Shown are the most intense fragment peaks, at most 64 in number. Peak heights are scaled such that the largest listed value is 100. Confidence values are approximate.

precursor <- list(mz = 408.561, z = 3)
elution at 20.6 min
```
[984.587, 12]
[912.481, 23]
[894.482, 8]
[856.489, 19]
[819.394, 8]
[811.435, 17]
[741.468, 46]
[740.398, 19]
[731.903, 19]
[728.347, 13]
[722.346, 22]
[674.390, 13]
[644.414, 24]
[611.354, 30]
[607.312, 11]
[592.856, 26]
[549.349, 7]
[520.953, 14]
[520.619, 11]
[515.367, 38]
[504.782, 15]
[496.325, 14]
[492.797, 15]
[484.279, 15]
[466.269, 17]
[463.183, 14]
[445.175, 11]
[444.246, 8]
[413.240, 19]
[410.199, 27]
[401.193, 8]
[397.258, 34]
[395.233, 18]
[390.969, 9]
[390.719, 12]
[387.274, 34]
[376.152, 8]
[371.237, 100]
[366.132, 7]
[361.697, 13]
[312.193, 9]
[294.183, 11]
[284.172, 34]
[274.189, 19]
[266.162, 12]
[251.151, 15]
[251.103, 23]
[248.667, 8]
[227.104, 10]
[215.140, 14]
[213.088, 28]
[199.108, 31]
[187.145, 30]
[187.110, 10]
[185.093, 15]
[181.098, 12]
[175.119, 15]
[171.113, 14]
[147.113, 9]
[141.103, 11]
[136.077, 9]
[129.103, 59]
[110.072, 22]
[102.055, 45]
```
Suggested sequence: PTLTAEDVLHK (prob. 0.99)
Theoretical neutral mass: 1222.6558 Da; Intensity explained: 40%; Backbone bonds with an ion: 9 of 10; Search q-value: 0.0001; From protein: Glutamine synthetase (SAMN02745219_02631, A0A1M6JK57); Position in protein: 2-12; Order not fixed by the main ion series: P1-T2
Annotation:
  147.113 y1
  284.172 y2
  397.258 y3
  496.325 y4
  248.667 y4^2
  611.354 y5
  740.398 y6
  811.435 y7
  912.481 y8
  199.108 b2
  312.193 b3
  413.240 b4
  484.279 b5
  728.347 b7
  129.103 y1-H2O
  266.162 y2-H2O
  361.697 y6-H2O^2
  181.098 b2-H2O
  294.183 b3-H2O
  395.233 b4-H2O
  466.269 b5-H2O
  171.113 a2
  102.055 imm E
  110.072 imm H
Further peaks fit a co-eluting peptide: APDYSIKDPEKLVR (4+, m/z 408.48): y1 175.119, y2 274.189, y3 387.274, y4 515.367, y5 644.414, y6 741.468, y7 856.489, y8 984.587

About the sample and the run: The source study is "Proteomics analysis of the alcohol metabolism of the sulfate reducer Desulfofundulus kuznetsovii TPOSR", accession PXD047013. The sample originates from Desulfofundulus sp. TPOSR. The sample: strain: TPOSR (DSM 110707); genome: GCF_011393055.1; material: cells; treatment: lactate (20 mM) as electron donor; time: mid-exponential phase. Protein cleavage by trypsin. The instrument was Orbitrap Exploris 480, and the fragmentation method was HCD.